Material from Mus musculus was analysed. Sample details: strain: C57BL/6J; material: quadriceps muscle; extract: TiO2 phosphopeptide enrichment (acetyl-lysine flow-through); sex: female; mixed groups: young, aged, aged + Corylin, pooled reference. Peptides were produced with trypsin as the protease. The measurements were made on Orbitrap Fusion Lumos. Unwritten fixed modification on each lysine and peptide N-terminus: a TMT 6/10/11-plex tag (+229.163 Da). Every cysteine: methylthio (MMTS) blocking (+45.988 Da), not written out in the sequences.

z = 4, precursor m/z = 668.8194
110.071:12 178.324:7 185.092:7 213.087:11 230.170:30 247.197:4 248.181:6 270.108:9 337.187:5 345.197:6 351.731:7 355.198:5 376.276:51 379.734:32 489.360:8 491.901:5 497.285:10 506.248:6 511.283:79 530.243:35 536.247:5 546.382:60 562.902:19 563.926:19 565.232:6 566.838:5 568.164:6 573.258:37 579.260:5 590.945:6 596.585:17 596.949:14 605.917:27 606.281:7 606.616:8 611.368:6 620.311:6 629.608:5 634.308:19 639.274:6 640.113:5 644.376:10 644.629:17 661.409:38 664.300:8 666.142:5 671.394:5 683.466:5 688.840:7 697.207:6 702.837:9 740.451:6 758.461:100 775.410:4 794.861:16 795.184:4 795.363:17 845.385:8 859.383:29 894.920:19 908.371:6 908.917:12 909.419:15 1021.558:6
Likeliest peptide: DCAVKPCHS(ph)DEVPDGIK 99%
Precursor error: -0.1 ppm
Bonds covered: 13 of 16
Protein match: ERO1-like protein alpha (Ero1a, Q8R180)
Residues: 98-114
Protein's organism: Mus musculus
Fragment annotation:
110.071 12 imm. H
178.324 7 ?
185.092 7 internal PD-CO
213.087 11 internal PD
230.170 30 whole tag
247.197 4 ?
248.181 6 ?
270.108 9 internal PDG
337.187 5 ?
345.197 6 b1
351.731 7 ?
355.198 5 ?
376.276 51 y1
379.734 32 y5++
489.360 8 y2
491.901 5 ?
497.285 10 ?
506.248 6 ?
511.283 79 b5++
530.243 35 ?
536.247 5 ?
546.382 60 y3
562.902 19 b10+++
563.926 19 ?
565.232 6 b3
566.838 5 ?
568.164 6 ?
573.258 37 ?
579.260 5 ?
590.945 6 ?
596.585 17 ?
596.949 14 ?
605.917 27 b11+++
606.281 7 ?
606.616 8 ?
611.368 6 ?
620.311 6 ?
629.608 5 ?
634.308 19 b7++
639.274 6 ?
640.113 5 ?
644.376 10 y4-NH3
644.629 17 ?
661.409 38 y4
664.300 8 b4
666.142 5 internal PCHS(ph)D
671.394 5 ?
683.466 5 ?
688.840 7 ?
697.207 6 ?
702.837 9 b8++
740.451 6 y5-H2O
758.461 100 y5
775.410 4 ?
794.861 16 b10-H3PO4++
795.184 4 internal PCHS(ph)DE
795.363 17 b10-H3PO4++ iso1
845.385 8 ?
859.383 29 b11-H3PO4++
894.920 19 ?
908.371 6 b11++
908.917 12 b12-H3PO4++
909.419 15 b12-H3PO4++ iso1
1021.558 6 b5